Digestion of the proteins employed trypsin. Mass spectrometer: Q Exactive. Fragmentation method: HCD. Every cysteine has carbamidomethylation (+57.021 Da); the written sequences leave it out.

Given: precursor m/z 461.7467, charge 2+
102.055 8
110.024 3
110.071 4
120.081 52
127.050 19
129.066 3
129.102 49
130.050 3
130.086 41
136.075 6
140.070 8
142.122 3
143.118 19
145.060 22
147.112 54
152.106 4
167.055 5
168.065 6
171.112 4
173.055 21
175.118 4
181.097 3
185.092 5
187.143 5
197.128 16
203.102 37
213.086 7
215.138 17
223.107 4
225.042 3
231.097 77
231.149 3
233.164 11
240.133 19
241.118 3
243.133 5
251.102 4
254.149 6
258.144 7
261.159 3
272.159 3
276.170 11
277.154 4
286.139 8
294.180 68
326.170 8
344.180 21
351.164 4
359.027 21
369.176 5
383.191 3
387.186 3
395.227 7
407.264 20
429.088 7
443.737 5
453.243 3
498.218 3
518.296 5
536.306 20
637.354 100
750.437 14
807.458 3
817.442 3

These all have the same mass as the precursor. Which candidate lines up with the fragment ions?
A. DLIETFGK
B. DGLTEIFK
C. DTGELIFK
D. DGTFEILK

Final answer: B, DGLTEIFK. Per candidate, the matched b and y ions number 2 for A, 10 for B, 4 for C and 4 for D.

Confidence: 0.99
Fragment ions: imm E (102.055), imm F (120.081), y1-H2O (129.102), y1-NH3 (130.086), int. GL-CO (143.118), a2 (145.060), y1 (147.112), int. GL (171.112), b2 (173.055), int. LT-CO (187.143), int. LT-H2O (197.128), int. TE-CO (203.102), int. TE-H2O (213.086), int. LT (215.138), int. TE (231.097), int. IF-CO (233.164), int. EI (243.133), int. GLT-H2O (254.149), a3 (258.144), int. IF (261.159), int. GLT (272.159), y2-H2O (276.170), y2-NH3 (277.154), b3 (286.139), y2 (294.180), int. LTE-H2O (326.170), int. LTE (344.180), b4-H2O (369.176), b4 (387.186), y7-H2O 2+ (395.227), y3 (407.264), b5-H2O (498.218), y4-H2O (518.296), y4 (536.306), y5 (637.354), y6 (750.437), y7 (807.458)